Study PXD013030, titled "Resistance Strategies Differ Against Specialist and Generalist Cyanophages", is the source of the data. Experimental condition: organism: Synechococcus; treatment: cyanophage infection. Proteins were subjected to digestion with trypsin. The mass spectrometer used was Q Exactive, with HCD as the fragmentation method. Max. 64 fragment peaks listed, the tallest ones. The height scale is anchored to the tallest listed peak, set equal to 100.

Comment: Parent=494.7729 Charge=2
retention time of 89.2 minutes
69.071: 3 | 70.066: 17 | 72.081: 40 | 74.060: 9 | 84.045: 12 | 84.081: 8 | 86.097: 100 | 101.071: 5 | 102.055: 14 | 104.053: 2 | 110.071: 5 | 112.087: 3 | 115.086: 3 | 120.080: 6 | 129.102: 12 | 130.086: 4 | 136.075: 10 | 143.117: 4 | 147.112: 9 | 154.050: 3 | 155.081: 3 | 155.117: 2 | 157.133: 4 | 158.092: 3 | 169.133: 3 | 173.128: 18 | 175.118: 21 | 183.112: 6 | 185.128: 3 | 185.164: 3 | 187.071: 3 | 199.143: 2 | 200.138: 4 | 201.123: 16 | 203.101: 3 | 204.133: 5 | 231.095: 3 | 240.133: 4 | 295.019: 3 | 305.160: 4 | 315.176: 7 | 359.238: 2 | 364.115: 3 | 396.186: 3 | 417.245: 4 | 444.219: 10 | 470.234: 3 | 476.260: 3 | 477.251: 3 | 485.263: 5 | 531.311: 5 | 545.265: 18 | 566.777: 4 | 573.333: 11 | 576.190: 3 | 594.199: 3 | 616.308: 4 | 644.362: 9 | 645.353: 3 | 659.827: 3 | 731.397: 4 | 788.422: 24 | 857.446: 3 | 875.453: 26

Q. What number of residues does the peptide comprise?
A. It contains 10 residues.

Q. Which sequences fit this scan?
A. ISGSAGVLER
Confidence: very high
Also possible: none

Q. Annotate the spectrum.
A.
immonium V: 72.081
immonium E-H2O: 84.045
immonium L/I: 86.097
immonium E: 102.055
immonium R-NH3: 112.087
y1-NH3: 158.092
a2: 173.128
y1: 175.118
b2-H2O: 183.112
b2: 201.123
b3-H2O: 240.133
y3: 417.245
y5: 573.333
y7: 731.397
y8: 788.422
y9-H2O: 857.446
y9: 875.453

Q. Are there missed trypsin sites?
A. No, none.